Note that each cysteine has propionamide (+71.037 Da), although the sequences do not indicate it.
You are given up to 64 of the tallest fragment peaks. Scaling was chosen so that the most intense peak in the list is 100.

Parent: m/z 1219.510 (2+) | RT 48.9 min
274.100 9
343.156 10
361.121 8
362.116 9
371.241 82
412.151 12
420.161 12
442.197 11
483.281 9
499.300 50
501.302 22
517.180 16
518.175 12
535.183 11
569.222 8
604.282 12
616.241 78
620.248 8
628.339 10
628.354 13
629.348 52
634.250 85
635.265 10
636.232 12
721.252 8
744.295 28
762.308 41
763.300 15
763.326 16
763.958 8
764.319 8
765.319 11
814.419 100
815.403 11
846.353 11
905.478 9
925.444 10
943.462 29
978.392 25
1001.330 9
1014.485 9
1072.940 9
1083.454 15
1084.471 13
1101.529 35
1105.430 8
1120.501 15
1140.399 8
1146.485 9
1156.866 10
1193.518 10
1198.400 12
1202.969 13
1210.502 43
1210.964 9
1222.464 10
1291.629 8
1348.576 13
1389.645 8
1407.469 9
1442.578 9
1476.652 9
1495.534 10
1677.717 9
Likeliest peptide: SADCSVQTDDEDSAEWEQPVR
Probability: 0.99
Next best: none
Mods: only the fixed ones | Intensity explained: 57% | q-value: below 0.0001 | Protein's organism: Homo sapiens | Stretches of unproven order: S1-D3, C4-S5, T8-D9, D10-E11, P19-R21
Ion assignments: 371.24 y3 +PVR, 499.30 y4 +Q, 628.34 y5 +E, 814.42 y6 +W, 943.46 y7 +E, 1014.49 y8 +A, 1101.53 y9 +S, 274.10 b3 +SAD, 535.18 b5 +CS, 634.25 b6 +V, 762.31 b7 +Q, 978.39 b9 +TD, 1222.46 b11 +DE, 1495.53 b14 +DSA, 925.44 y7-H2O, 517.18 b5-H2O, 616.24 b6-H2O, 744.30 b7-H2O, 1407.47 b13-NH3, 1210.50 prec-H2O++

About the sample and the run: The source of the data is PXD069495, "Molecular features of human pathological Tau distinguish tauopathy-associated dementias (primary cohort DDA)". The sample was prepared from Homo sapiens. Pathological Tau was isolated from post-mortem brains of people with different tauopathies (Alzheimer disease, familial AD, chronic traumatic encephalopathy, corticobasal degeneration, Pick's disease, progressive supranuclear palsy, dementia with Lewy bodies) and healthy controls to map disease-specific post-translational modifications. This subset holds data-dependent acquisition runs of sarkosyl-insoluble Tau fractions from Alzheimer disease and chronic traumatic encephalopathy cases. Cortex homogenised, sarkosyl-insoluble fraction isolated by ultracentrifugation, FASP trypsin digestion with acrylamide alkylation, C18 desalting; nanoElute C18 90 min gradient on timsTOF Pro in DDA-PASEF mode. Experimental condition: material: cerebral cortex; clinical group: chronic traumatic encephalopathy; extract: sarkosyl-insoluble fraction. Digested with trypsin. Source instrument: timsTOF Pro.